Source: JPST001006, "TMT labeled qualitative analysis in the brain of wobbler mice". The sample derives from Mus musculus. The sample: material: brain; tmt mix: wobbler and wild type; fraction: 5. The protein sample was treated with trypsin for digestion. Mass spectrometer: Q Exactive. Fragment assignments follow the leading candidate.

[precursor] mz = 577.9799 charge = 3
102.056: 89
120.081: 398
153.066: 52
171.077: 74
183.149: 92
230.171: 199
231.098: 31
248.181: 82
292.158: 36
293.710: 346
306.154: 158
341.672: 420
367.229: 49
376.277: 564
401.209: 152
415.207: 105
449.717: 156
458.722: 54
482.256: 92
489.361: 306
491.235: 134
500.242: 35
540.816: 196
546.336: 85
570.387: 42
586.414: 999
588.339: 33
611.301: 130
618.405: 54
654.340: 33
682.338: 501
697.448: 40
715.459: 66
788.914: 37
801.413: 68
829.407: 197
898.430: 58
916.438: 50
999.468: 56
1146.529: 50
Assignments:
* 376.277 = y1 +K[TMT6plex]
* 489.361 = y2 +L
* 586.414 = y3 +P
* 293.710 = y3(2+)
* 715.459 = y4 +E
* 367.229 = b1 +[TMT6plex]-H
* 482.256 = b2 +D
* 611.301 = b3 +E
* 306.154 = b3(2+)
* 682.338 = b4 +A
* 341.672 = b4(2+)
* 829.407 = b5 +F
* 415.207 = b5(2+)
* 916.438 = b6 +S
* 458.722 = b6(2+)
* 1146.529 = b8 +TE
* 697.448 = y4-18
* 898.430 = b6-18
* 449.717 = b6-18(2+)
* 999.468 = b7-18
* 500.242 = b7-18(2+)
* 654.340 = a4
* 801.413 = a5
* 231.098 = internal TE
* 102.056 = immonium E
* 120.081 = immonium F
* 230.171 = whole tag
Match: [TMT6plex]-HDEAFSTEPLK[TMT6plex] (firm, 99%)
Mods: a TMT 6/10/11-plex tag on the N-terminus and a TMT 6/10/11-plex tag on K11
Share of listed intensity explained: 83%
Backbone bonds with an ion: 10 of 10
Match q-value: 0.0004
Measured neutral mass: 1730.918 Da
Order not fixed by the main ion series: none